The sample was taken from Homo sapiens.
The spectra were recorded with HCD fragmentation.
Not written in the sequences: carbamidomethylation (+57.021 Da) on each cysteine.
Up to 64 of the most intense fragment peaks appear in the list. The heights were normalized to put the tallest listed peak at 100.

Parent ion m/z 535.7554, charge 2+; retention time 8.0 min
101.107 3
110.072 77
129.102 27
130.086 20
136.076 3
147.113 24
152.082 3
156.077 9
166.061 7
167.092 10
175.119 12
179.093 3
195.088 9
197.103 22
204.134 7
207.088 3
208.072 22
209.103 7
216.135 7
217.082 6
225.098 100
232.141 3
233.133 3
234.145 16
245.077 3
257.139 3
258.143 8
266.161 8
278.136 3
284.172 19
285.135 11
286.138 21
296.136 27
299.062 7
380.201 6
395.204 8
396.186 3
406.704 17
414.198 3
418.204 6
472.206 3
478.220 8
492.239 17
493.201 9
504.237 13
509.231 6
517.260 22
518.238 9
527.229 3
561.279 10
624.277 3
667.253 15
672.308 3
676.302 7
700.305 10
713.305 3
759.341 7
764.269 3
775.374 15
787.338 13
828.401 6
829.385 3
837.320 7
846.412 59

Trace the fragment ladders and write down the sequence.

A precursor at m/z 535.7554 with charge 2+ means a neutral mass of 1069.496 Da.

From a start of water plus a proton (19.018), the y ions read from the C-terminal end:
y1 147.113: +128.095 = K
y2 284.172: +137.059 = H
y4 561.279: +277.107 = a gap that fits N + Y (order open)
y5 676.302: +115.023 = tentatively D
y6 775.374: +99.072 = V
y7 846.412: +71.038 = A
Between the last y ion and the whole peptide (MH+): 224.09 = a gap that fits H + S (order open)

b fragments, read from the N-terminus, starting with one proton (1.007):
b2 225.098: +224.091 = a gap that fits H + S (order open)
b3 296.136: +71.038 = A
b4 395.204: +99.068 = V
b6 624.277: +229.073 = a gap that fits D + N (order open)
b7 787.338: +163.061 = Y
MH+ minus water minus the last b ion: 265.15 = a gap that fits H + K (order open)

Between the cleavages of b 624.277 and y 561.279, by the precursor mass: 114.05 = N

What the steps support is <gap 224.091>AV<gap 115.023>NYHK; they leave the rest open.

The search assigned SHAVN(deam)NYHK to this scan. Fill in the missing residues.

224.091: SH, 224.091 by calculation
115.023: N(deam), 115.027 by calculation
Total: 1069.494 Da calculated, 1069.496 Da from the precursor.

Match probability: 98%
Annotation:
101.107,imm(K)
110.072,imm(H)
129.102,y1-H2O
130.086,y1-NH3
136.076,imm(Y)
147.113,y1
197.103,a2
207.088,b2-H2O
209.103,internal HA
225.098,b2
266.161,y2-H2O
284.172,y2
286.138,internal AVN(deam)
296.136,b3
395.204,b4
492.239,y8(2+)
493.201,b5-NH3
561.279,y4
624.277,b6
676.302,y5
759.341,a7
775.374,y6
787.338,b7
829.385,y7-NH3
846.412,y7